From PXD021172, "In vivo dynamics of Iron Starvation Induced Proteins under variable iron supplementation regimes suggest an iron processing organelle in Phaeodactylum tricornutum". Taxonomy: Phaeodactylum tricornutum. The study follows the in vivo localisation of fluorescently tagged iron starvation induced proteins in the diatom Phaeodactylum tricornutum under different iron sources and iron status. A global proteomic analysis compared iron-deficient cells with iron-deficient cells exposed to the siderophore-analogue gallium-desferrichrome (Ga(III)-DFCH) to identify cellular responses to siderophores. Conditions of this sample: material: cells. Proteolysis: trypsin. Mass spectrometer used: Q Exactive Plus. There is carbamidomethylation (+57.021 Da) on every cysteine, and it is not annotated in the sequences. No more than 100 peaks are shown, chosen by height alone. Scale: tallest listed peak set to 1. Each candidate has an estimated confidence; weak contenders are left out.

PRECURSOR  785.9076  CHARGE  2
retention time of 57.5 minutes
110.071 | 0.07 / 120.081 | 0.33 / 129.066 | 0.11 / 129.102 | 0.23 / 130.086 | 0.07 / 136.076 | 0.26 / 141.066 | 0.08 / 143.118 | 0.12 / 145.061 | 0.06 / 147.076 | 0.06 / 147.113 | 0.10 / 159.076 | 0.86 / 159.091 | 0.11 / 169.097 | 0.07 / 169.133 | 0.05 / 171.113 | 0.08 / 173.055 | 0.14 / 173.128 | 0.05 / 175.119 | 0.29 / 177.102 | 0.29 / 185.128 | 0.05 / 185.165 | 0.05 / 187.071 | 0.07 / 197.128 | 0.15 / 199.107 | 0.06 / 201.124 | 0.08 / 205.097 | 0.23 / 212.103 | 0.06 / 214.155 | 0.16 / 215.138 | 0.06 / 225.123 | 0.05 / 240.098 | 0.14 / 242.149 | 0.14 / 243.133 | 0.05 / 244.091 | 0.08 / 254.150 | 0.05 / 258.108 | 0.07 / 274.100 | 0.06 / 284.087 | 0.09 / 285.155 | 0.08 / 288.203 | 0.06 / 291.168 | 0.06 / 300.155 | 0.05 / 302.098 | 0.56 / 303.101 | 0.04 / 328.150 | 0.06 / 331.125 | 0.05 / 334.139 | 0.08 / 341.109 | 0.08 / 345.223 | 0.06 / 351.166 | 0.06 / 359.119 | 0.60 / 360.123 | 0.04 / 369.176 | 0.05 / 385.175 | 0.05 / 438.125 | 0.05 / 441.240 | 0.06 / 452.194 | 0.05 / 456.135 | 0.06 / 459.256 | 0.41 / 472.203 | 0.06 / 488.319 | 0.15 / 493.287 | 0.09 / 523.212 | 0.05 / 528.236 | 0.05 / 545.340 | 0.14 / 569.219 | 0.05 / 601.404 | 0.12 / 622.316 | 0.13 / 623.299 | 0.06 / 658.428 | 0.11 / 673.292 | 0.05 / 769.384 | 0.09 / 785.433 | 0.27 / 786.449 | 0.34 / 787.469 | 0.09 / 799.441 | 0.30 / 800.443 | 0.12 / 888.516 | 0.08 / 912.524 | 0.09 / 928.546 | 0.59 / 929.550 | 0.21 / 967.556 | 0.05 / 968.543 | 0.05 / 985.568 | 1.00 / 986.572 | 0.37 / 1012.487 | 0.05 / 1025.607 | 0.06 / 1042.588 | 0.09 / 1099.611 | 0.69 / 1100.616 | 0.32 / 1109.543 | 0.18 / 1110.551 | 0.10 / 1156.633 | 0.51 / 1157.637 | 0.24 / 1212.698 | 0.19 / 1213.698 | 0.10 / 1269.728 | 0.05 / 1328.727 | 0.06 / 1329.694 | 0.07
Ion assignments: none
Matches: no confident match
Neutral mass: 1569.801 Da